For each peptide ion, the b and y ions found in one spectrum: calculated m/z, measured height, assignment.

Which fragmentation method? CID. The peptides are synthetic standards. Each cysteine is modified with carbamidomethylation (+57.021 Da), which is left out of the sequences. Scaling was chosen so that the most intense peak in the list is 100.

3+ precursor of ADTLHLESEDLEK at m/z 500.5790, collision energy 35
187.0713	8	b2
288.1190	2	b3
317.1581	1	y5^2
360.6742	3	y6^2
389.2395	3	y3
390.6980	4	b7^2
425.1954	2	y7^2
481.7375	3	y8^2
504.2664	3	y4
538.2620	1	b5
550.2669	12	y9^2
556.2487	1	b10^2
606.8090	8	y10^2
633.3090	3	y5
657.3328	100	y11^2
714.8463	12	y12^2
720.3410	13	y6
849.3836	3	y7
962.4677	1	y8

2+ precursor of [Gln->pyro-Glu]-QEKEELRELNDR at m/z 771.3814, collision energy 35
290.1459	2	y2
369.1768	5	b3
370.6767	2	b6^2
404.1888	4	y3
458.2540	21	y7^2
498.2195	9	b4
517.2729	21	y4
522.7753	20	y8^2
587.2966	7	y9^2
626.8120	2	b10^2
627.2620	9	b5
646.3155	17	y5
651.3441	53	y10^2
684.3255	11	b11^2
740.3461	8	b6
896.4472	11	b7
915.5007	8	y7
1025.4899	17	b8
1044.5432	3	y8
1138.5739	6	b9
1252.6168	5	b10
1367.6438	100	b11

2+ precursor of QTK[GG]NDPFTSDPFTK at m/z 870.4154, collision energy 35
395.2289	2	y3
472.2514	5	b3
492.2816	98	y4
567.2647	2	b9^2
607.3086	12	y5
694.3406	18	y6
701.3213	6	b5
746.8388	2	b12^2
755.8622	15	y12^2
795.3883	20	y7
797.3626	4	b13^2
806.3861	7	y13^2
942.4567	2	y8
945.4424	1	b7
1039.5095	100	y9
1046.4901	2	b8
1133.5222	2	b9
1154.5364	12	y10
1248.5491	10	b10
1268.5793	12	y11
1510.7173	1	y12

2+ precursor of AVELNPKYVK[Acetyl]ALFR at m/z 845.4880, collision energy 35
300.1554	5	b3
322.1874	3	y2
413.2395	3	b4
435.2714	2	y3
506.3085	6	y4
527.2824	4	b5
533.8240	4	y8^2
582.3504	21	y9^2
639.3719	8	y10^2
676.4141	12	y5
684.8979	1	b12^2
695.9139	21	y11^2
752.4301	1	b7
760.4352	18	y12^2
775.4825	16	y6
809.9694	2	y13^2
915.4935	4	b8
938.5458	28	y7
1014.5618	4	b9
1066.6407	6	y8
1163.6935	100	y9
1184.6674	2	b10
1255.7045	1	b11
1277.7365	22	y10
1368.7886	2	b12
1390.8206	3	y11
1515.8569	1	b13

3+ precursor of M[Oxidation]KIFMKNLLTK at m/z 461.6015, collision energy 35
147.1128	9	y1
248.1605	12	y2
276.1376	12	b2
358.7369	9	y6^2
361.2445	21	y3
389.2217	15	b3
398.2164	9	b6^2
424.2571	15	y7^2
455.2379	18	b7^2
474.3286	18	y4
497.7914	35	y8^2
511.7799	6	b8^2
536.2901	21	b4
554.3334	100	y9^2
568.3220	18	b9^2
588.3715	68	y5
618.8458	35	b10^2
667.3306	32	b5
716.4665	15	y6
795.4255	9	b6
847.5070	3	y7

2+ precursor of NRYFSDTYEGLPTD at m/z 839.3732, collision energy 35
332.1452	40	y3
445.2293	1	y4
502.2508	2	y5
581.2831	4	b4
617.2622	2	b10^2
631.2933	4	y6
668.3151	2	b5
673.8042	7	b11^2
722.3306	5	b12^2
772.8544	10	b13^2
782.3517	2	y13^2
783.3420	5	b6
794.3567	6	y7
884.3897	4	b7
895.4044	2	y8
1047.4530	7	b8
1097.4634	2	y10
1176.4956	12	b9
1233.5171	3	b10
1346.6012	100	b11
1407.5951	1	y12

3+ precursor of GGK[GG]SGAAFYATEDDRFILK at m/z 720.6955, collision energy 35
260.1969	4	y2
338.7289	7	y5^2
357.1881	26	b3
396.2423	2	y6^2
444.2201	12	b4
453.7558	2	y7^2
501.2416	2	b5
518.2771	2	y8^2
520.3494	2	y4
563.2698	2	b11^2
572.2787	4	b6
604.3195	2	y10^2
627.7911	4	b12^2
643.3158	7	b7
676.4504	16	y5
685.3046	4	b13^2
685.8512	14	y11^2
759.3854	9	y12^2
791.4774	4	y6
794.9039	11	y13^2
830.4225	12	y14^2
858.9332	40	y15^2
894.4028	9	b16^2
902.4492	100	y16^2
906.5043	4	y7
950.9448	11	b17^2
953.4476	4	b9
1007.4869	7	b18^2
1023.5182	5	y17^2
1024.4846	4	b10
1136.5946	2	y9

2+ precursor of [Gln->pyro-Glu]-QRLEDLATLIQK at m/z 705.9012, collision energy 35
268.1404	5	b2
275.1714	14	y2
369.6927	17	b6^2
381.2245	5	b3
388.2554	18	y3
393.7578	6	y7^2
405.2112	4	b7^2
451.2713	3	y8^2
455.7351	5	b8^2
501.3395	16	y4
510.2671	17	b4
512.2771	5	b9^2
568.8192	4	b10^2
572.3346	5	y10^2
602.3872	20	y5
625.2940	100	b5
632.8484	11	b11^2
650.3852	10	y11^2
673.4243	23	y6
738.3781	17	b6
786.5084	71	y7
809.4152	27	b7
901.5353	14	y8
910.4629	33	b8
1023.5469	73	b9
1030.5779	4	y9
1136.6310	94	b10
1143.6620	7	y10
1264.6896	35	b11